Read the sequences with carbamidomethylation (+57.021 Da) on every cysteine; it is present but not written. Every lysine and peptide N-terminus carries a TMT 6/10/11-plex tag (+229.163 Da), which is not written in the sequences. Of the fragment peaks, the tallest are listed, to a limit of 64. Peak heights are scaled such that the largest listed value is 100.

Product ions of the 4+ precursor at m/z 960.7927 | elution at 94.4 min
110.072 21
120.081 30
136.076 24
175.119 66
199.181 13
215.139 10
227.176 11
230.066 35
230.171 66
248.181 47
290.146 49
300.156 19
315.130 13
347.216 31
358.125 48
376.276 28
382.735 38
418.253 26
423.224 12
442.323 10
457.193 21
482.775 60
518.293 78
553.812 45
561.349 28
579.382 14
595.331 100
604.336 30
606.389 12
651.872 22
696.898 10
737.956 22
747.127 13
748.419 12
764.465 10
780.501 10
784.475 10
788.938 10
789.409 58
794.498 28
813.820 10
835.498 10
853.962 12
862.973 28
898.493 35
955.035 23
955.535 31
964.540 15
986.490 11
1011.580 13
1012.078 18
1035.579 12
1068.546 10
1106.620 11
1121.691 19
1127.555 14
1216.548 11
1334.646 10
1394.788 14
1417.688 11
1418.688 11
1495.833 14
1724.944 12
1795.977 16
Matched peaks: imm H = 110.072, imm Y = 136.076, internal-IL-CO = 199.181, internal-TL = 215.139, internal-IL = 227.176, tag ion = 230.171, internal-GEI = 300.156, internal-QGE = 315.130, b4^2 = 347.216, y1 = 376.276, b5^2 = 382.735, b6^2 = 418.253, b2 = 442.323, b7^2 = 482.775, b8^2 = 518.293, b9^2 = 553.812, y7^2 = 561.349, b3 = 579.382, b10-H2O^2 = 595.331, b10^2 = 604.336, b11-H2O^2 = 651.872, y11^2 = 748.419, b5 = 764.465, b14^2 = 788.938, b6 = 835.498, y13-H2O^2 = 853.962, y13^2 = 862.973, y14^2 = 898.493, y15^2 = 955.035, y15^2+i = 955.535, b7 = 964.540, y16^2 = 1011.580, y16^2+i = 1012.078, b8 = 1035.579, b9 = 1106.620, y7 = 1121.691, y10 = 1394.788, y11 = 1495.833, y13 = 1724.944, y14 = 1795.977
Rank 1: VIHNAAEAATLAQGEILIATQTSADYIEAIRK
Estimated confidence: 0.99
Modified residues: only the fixed ones
Chemical formula: C164[13C]8H285N43[15N]2O53
Bond coverage: 18 of 31
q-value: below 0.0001
Species: Synechococcus elongatus
Neutral mass: 3839.142 Da

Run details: The sample originates from Synechococcus elongatus PCC 7942 = FACHB-805. Sample details: strain: PCC 7942; method: TMT labelling, nanoLC-MS/MS Q Exactive HF-X, HCD DDA; mixed conditions: uninduced, 2 h induced, 4 h induced degron system (3 replicates each). Digest: trypsin.